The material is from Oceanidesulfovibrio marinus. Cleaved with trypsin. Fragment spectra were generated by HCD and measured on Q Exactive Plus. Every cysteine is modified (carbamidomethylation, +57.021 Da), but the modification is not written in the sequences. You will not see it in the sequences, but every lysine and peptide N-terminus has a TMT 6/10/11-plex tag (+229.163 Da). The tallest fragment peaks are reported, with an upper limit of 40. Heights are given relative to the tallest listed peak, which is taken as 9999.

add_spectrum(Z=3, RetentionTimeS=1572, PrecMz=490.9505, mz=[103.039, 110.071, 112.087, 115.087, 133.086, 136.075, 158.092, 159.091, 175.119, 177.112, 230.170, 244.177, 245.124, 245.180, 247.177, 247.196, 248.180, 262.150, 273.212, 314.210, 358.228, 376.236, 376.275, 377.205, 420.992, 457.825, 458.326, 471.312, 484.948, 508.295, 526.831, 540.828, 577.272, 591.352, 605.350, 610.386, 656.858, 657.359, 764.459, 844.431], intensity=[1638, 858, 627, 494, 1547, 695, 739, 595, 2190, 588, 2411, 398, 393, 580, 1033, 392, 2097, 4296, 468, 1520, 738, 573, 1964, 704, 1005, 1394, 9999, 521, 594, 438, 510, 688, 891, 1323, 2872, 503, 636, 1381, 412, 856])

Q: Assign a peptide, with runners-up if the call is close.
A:
- QLRPGIWESR - near certain

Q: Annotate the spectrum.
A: y2 (262.150); b8(2+) (605.350); cleaved tag (230.170); y1 (175.119); b3(2+) (314.210); y4 (577.272); y7 (844.431); y1-NH3 (158.092); b1 (358.228); b7(2+) (540.828); R-NH3 immonium (112.087); W immonium (159.091); parent-H2O(3+) (484.948); b2 (471.312); b3-NH3 (610.386); b5-NH3 (764.459); y2-NH3 (245.124)

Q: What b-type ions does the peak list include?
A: b1, b2, b3, b7 and b8.

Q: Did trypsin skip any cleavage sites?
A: It has none.

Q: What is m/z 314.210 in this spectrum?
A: The peak at m/z 314.210 belongs to b3(2+), i.e. the first 3 residues (QLR), charge 2+.